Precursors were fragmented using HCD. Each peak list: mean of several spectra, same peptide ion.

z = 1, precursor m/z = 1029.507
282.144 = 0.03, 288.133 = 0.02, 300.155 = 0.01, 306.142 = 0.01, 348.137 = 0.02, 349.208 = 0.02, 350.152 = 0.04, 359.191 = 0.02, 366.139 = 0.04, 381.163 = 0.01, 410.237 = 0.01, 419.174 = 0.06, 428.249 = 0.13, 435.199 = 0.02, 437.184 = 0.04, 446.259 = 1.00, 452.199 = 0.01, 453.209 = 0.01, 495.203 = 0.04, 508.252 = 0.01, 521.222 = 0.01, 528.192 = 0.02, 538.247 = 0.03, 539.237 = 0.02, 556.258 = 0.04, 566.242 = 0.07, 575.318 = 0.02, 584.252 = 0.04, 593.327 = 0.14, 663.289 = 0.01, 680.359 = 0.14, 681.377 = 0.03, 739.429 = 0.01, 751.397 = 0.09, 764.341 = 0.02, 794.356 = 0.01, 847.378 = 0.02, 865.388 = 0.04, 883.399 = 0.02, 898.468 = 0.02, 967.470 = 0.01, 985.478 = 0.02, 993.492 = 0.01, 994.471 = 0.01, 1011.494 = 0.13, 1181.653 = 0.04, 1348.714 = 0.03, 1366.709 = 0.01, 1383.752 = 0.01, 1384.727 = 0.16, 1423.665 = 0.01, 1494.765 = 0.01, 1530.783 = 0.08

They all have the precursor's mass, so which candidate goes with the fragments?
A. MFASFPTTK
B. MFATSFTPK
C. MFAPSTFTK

A

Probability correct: 0.99
Assigned peaks:
int(PTT-H2O)	282.144
int(FAS-H2O)	288.133
int(PTT)	300.155
int(FAS)	306.142
y(3)	349.208
b(3)	350.152
b(4)-H2O	419.174
y(4)-H2O	428.249
b(4)	437.184
y(4)	446.259
int(FASF)	453.209
a(5)	556.258
b(5)-H2O	566.242
y(5)-H2O	575.318
b(5)	584.252
y(5)	593.327
b(6)-H2O	663.289
y(6)	680.359
y(7)	751.397
b(7)-H2O	764.341
b(8)-H2O	865.388
b(8)	883.399
y(8)	898.468
p-H2O	1011.494